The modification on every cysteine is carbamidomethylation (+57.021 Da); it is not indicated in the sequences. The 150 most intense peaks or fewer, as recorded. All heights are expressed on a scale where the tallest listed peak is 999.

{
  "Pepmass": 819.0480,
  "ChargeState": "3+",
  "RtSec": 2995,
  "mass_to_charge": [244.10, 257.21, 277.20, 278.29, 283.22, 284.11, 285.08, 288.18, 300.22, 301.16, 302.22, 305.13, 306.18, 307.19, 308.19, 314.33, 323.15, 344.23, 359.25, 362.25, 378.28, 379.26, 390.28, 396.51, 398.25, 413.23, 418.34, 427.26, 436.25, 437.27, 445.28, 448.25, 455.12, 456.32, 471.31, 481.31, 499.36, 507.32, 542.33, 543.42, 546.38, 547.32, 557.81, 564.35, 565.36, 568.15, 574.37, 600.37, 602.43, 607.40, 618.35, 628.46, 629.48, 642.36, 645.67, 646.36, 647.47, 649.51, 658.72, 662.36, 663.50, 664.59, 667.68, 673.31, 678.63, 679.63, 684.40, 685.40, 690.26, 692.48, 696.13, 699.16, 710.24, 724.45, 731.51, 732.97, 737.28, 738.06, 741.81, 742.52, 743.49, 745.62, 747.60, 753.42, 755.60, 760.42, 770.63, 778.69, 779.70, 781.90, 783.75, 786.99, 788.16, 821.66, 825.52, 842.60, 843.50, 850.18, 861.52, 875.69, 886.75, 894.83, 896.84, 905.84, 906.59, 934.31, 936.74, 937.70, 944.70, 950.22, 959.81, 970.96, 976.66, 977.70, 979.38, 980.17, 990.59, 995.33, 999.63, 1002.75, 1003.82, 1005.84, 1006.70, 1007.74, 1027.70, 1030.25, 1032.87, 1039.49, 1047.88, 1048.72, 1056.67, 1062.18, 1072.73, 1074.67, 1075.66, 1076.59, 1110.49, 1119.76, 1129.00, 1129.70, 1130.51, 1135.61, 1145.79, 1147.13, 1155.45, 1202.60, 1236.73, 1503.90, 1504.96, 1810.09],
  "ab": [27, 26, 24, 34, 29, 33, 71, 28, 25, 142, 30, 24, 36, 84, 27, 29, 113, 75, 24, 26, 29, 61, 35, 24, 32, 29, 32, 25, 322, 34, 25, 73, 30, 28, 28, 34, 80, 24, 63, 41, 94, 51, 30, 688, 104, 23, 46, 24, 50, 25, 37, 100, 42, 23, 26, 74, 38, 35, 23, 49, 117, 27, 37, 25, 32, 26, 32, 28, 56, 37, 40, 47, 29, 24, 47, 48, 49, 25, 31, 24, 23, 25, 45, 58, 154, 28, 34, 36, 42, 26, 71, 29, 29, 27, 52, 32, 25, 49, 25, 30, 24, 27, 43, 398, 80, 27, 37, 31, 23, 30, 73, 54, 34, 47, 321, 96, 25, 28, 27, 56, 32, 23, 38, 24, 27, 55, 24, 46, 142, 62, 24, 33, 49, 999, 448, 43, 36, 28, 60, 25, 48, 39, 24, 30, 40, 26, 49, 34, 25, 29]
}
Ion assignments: y2 = 307.19; y4 = 507.32; y5 = 663.50; y8 = 1006.70; y9 = 1135.61; y10 = 1236.73; y15(2+) = 905.84; y16(2+) = 979.38; y17(2+) = 1047.88; b3 = 362.25; b4 = 499.36; b7 = 842.60; b9 = 1072.73; b18(2+) = 1074.67; b5-18 = 628.46; b5-18 M+1 = 629.48; y5 M+1 = 664.59; y8 M+1 = 1007.74
What it could be:
  TPYHFPVTEFTENNDRTVCK 99%
PTMs: only the fixed ones
Elemental formula: C108H159N29O35S
Calculated monoisotopic mass: 2454.1274 Da
Explained intensity: 28%
Measured neutral mass: 2454.122 Da
Order taken from the database: T1-Y3, P6-V7, T8-E9, N13-D15, T17-V18, C19-K20

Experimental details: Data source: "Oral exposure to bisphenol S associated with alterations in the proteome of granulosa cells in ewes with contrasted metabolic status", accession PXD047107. organism=Ovis aries. Sample details: strain: Ile-de-France; material: granulosa cells from preovulatory follicles; fraction: gel band 3. The proteins were cleaved with trypsin. Spectra from LTQ Orbitrap Velos. The fragment scans are low resolution (about ±0.5 m/z).